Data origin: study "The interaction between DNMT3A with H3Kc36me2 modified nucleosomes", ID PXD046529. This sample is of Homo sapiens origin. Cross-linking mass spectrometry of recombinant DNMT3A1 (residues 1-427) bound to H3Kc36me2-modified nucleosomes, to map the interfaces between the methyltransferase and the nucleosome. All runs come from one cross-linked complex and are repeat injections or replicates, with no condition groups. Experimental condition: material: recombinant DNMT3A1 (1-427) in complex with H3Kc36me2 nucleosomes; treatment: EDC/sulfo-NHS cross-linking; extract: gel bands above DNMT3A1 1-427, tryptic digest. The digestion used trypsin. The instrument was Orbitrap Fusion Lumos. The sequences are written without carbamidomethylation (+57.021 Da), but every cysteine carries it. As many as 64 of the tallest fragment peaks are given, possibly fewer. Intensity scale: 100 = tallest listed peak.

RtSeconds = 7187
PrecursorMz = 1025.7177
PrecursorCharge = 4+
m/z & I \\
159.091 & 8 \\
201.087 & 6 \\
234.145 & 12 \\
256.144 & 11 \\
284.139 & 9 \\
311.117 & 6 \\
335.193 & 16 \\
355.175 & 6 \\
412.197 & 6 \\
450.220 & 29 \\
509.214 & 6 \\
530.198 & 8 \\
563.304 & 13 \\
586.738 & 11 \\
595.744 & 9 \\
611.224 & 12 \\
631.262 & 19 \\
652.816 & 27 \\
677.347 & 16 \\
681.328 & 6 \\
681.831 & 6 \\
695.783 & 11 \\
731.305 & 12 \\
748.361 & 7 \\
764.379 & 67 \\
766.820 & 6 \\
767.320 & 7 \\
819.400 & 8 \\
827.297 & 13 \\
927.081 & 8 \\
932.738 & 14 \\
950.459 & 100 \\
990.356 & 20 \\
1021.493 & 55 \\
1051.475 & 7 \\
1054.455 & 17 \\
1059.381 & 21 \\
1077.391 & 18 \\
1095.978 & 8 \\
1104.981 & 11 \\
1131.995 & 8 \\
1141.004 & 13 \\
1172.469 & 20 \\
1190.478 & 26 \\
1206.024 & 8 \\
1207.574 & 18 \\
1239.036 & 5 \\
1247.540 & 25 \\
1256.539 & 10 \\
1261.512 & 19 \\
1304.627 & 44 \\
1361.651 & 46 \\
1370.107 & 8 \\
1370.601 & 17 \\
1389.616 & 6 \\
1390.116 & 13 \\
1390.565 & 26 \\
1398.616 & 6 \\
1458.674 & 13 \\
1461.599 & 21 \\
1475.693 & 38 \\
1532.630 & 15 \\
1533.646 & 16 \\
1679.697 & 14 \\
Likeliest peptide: no confident match
Precursor neutral mass: 4098.842 Da